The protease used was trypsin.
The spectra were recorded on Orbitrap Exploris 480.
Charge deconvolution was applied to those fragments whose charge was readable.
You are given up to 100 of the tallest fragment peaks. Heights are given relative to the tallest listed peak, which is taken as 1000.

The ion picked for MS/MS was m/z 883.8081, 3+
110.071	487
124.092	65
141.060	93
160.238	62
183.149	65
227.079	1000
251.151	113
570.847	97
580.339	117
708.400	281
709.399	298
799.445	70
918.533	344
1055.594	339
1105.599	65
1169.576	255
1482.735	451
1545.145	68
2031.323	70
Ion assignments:
Imm-H	110.07
b3	580.34
b4	708.40
b6	918.53
b7	1055.59
Top hit: [+304.2071]-AGFQPIHLAEINFQALYEQR
Conf.: 60%